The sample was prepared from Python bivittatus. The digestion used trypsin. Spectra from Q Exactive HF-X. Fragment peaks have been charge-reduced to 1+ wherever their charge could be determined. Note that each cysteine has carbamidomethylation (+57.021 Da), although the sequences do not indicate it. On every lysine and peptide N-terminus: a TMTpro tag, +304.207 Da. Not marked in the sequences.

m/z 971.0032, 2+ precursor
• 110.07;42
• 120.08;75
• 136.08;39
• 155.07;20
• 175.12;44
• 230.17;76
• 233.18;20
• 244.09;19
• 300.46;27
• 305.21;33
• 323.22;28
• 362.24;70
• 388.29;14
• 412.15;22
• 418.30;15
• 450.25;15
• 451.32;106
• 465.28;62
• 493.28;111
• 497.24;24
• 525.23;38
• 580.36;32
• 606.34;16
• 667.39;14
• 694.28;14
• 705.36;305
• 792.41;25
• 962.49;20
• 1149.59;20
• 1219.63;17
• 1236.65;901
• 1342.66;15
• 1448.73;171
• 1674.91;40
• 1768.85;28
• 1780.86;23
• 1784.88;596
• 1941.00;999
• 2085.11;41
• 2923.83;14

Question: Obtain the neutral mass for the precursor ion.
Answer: First m/z − 1.00728, then × 2: 1939.992 Da.

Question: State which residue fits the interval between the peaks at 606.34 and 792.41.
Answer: Here the gap is 186.07, a match for tryptophan (W) with its residue mass of 186.08.

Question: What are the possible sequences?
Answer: GMPDPSFLWGVFQR
Assignment confidence: very high
Other contenders: none

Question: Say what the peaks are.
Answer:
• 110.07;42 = ?
• 120.08;75 = immonium F
• 136.08;39 = ?
• 155.07;20 = ?
• 175.12;44 = y_1
• 230.17;76 = ?
• 233.18;20 = ?
• 244.09;19 = ?
• 300.46;27 = ?
• 305.21;33 = intact tag
• 323.22;28 = ?
• 362.24;70 = b_1
• 388.29;14 = ?
• 412.15;22 = ?
• 418.30;15 = ?
• 450.25;15 = y_3
• 451.32;106 = ?
• 465.28;62 = a_2
• 493.28;111 = b_2
• 497.24;24 = ?
• 525.23;38 = ?
• 580.36;32 = ?
• 606.34;16 = y_5
• 667.39;14 = ?
• 694.28;14 = ?
• 705.36;305 = b_4
• 792.41;25 = y_6
• 962.49;20 = precursor-NH3²⁺
• 1149.59;20 = b_8
• 1219.63;17 = y_10-NH3
• 1236.65;901 = y_10
• 1342.66;15 = ?
• 1448.73;171 = y_12
• 1674.91;40 = ?
• 1768.85;28 = ?
• 1780.86;23 = ?
• 1784.88;596 = ?
• 1941.00;999 = precursor
• 2085.11;41 = ?
• 2923.83;14 = ?